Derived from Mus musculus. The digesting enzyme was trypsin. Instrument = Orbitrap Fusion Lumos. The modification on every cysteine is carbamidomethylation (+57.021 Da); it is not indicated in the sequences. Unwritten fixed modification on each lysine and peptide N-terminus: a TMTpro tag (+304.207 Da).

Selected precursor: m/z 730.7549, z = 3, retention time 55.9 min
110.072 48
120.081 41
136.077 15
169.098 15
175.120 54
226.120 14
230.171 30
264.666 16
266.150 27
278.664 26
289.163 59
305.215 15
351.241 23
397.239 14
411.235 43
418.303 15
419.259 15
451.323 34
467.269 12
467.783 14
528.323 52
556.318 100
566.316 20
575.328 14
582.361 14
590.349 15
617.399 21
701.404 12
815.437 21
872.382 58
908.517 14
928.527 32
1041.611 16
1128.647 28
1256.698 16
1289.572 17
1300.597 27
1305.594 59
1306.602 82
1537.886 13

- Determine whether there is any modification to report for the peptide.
  None.

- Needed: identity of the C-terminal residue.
  R (arginine).

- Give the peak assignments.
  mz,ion
110.07,H immonium
169.10,int. PA
175.12,y1+
266.15,int. PPA
278.66,b3++
289.16,y2+
305.22,tag ion
411.24,b6++
419.26,b2+
467.78,b7++
528.32,a3+
556.32,b3+
566.32,b9-H2O++
575.33,b9++
701.40,y6+
815.44,y7+
928.53,y8+
1041.61,y9+
1128.65,y10+
1256.70,y11+
1537.89,y14+

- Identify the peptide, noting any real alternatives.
  GGHPPAIQSLINLLADNR
P(correct): 99%

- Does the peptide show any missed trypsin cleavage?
  None.